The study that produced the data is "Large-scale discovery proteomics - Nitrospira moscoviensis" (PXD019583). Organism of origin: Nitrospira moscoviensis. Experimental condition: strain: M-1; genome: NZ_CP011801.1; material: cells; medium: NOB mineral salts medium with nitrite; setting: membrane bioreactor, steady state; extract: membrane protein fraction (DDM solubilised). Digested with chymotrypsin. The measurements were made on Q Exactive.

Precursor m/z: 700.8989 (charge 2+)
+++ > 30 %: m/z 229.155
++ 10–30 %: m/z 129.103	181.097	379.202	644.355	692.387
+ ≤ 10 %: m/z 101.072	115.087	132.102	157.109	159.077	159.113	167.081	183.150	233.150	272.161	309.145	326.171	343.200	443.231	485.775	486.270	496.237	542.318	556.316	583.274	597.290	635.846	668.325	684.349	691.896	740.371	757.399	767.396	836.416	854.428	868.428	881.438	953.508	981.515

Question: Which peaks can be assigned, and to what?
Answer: y1 at 132.102, y2 at 233.150, b4 at 486.270, b6 at 757.399, b6++ at 379.202, b7++ at 443.231, b9++ at 556.316, y3-H2O at 272.161, b6-NH3 at 740.371, b7-NH3 at 868.428, b8-NH3 at 981.515, p-H2O++ at 691.896, p-NH3++ at 692.387, Imm-Q at 101.072

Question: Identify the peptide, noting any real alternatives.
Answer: RLSERDQLIGTL (almost certain, 99%)

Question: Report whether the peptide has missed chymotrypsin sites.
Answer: 2 (after L2 and L8).

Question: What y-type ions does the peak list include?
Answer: y1 and y2.